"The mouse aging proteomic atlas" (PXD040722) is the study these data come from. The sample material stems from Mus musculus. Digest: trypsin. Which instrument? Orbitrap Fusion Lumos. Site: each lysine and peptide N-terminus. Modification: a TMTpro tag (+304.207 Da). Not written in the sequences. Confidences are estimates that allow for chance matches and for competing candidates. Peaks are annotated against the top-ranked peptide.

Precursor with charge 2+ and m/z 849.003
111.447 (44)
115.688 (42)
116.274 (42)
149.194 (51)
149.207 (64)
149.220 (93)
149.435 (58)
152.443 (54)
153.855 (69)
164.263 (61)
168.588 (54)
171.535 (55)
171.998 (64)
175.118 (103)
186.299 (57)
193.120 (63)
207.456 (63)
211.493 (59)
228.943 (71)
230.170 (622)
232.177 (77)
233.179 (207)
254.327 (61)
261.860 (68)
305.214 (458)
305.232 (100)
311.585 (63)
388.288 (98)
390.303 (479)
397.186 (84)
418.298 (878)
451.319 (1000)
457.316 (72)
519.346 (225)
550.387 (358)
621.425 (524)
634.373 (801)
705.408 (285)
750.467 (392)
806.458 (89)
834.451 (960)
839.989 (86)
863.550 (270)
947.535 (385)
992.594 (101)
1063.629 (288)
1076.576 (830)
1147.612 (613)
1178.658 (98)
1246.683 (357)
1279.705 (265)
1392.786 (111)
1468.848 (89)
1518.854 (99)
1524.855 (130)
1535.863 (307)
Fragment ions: 305.214: intact tag | 390.303: a1 | 418.298: b1 | 451.319: y1 | 519.346: b2 | 550.387: y2 | 621.425: y3 | 634.373: b3 | 705.408: b4 | 750.467: y4 | 806.458: a5 | 834.451: b5 | 839.989: p-H2O^2+ | 863.550: y5 | 947.535: b6 | 992.594: y6 | 1063.629: y7 | 1076.576: b7 | 1147.612: b8 | 1178.658: y8 | 1246.683: b9 | 1279.705: y9
Call: ITDAELEAVK [confident]
Mods: only the fixed ones
Calculated mass: 1695.9904 Da
Share of listed intensity explained: 74%
Bonds covered: 9 of 9
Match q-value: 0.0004
Protein match: Solute carrier family 12 member 1 (Slc12a1, P55014)
Position in protein: 1017-1026
Organism: Mus musculus